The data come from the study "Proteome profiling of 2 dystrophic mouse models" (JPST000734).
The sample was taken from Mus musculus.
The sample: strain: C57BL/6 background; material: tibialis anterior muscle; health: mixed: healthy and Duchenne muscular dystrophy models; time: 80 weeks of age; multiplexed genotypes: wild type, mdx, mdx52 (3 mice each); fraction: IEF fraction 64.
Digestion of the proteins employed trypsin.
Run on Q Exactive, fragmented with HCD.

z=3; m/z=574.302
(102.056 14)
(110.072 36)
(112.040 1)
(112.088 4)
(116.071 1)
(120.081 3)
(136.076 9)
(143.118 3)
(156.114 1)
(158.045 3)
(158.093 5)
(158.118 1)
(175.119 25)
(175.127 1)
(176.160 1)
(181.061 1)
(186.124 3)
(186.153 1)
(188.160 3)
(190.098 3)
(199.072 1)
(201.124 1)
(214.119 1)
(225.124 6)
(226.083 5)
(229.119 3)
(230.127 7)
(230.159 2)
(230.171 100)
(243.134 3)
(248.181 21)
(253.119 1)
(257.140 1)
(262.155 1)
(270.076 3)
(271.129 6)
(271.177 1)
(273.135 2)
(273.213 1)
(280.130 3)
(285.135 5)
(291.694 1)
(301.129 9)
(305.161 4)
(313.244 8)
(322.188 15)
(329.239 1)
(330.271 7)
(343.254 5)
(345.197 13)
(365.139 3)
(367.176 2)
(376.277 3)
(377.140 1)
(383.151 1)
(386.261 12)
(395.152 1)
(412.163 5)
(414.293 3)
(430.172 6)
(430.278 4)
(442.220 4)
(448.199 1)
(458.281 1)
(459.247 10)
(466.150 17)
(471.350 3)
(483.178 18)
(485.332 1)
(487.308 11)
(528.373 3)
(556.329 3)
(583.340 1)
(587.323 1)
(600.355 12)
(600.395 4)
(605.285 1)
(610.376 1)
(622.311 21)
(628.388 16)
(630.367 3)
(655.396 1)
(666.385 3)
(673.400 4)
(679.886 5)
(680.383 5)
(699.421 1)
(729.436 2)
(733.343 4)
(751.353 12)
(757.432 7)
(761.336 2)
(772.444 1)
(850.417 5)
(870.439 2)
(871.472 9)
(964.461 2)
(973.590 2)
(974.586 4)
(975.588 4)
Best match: [TMT6plex]-GLK[Succinyl]ENVEYHFR (0.90)
Modifications: a TMT 6/10/11-plex tag on the N-terminus and succinylation on K3; Molecular formula: C75[13C]4H118N19[15N]O23; Theoretical neutral mass: 1719.8783 Da; Bonds covered: 8 of 10; Protein match: Titin (Ttn, A2ASS6); Precursor neutral mass: 1719.884 Da; Residues the ladder does not order: G1-K3
Ions assigned:
102.056,immonium E
110.072,immonium H
112.088,immonium R-NH3
120.081,immonium F
136.076,immonium Y
158.093,y1-NH3
175.119,y1
230.127,y3++
230.171,cleaved tag
305.161,y2-NH3
322.188,y2
367.176,y5-H2O++
412.163,EYH-H2O internal
430.172,EYH internal
442.220,y3-NH3
448.199,YHF internal
459.247,y3
600.395,a3
605.285,y4-NH3
610.376,b3-H2O
622.311,y4
628.388,b3
729.436,a4
733.343,y5-H2O
751.353,y5
757.432,b4
850.417,y6
871.472,b5
964.461,y7